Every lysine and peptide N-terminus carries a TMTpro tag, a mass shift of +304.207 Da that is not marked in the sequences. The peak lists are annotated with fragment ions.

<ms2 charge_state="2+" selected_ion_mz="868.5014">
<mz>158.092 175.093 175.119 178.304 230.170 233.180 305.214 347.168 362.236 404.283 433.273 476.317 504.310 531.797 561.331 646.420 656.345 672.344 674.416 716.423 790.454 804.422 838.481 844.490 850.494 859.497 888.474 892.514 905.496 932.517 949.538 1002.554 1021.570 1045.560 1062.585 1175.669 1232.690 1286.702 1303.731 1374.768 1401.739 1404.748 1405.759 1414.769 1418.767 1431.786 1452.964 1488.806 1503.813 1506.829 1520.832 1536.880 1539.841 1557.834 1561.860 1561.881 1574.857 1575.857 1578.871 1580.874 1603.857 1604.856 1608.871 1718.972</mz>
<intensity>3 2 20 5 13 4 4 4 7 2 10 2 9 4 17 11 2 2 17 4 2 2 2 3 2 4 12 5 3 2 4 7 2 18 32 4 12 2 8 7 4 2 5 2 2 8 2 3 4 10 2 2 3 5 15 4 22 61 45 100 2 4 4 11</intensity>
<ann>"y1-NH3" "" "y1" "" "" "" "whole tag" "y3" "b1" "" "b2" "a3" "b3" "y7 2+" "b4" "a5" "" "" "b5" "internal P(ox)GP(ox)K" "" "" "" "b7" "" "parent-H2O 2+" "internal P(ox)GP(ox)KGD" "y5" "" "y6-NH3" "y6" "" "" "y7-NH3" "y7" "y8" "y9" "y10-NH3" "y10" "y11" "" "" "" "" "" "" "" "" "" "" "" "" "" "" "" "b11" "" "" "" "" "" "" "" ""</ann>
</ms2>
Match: GAAGLP(ox)GP(ox)KGDR
Chance of being right: 0.90
Mods: oxidation on P6 and oxidation on P8; Molecular formula: C62[13C]14H128N18[15N]4O23; Monoisotopic mass: 1734.9874 Da; Mass error: +0.5 ppm; Intensity explained: 39%; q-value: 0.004; From protein: Collagen alpha-1(I) chain (Col1a1, P11087); Position in protein: 723-734; Taxon: Mus musculus

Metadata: Species of origin: Mus musculus. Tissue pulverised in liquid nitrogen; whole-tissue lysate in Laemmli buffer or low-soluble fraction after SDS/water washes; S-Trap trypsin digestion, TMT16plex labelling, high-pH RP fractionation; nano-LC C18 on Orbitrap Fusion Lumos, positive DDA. Sample details: strain: C57BL/6J; genotype: wild type; mixed in run: ages 6, 15, 24 and 30 months. For digestion, trypsin was used. The data come from Orbitrap Fusion Lumos.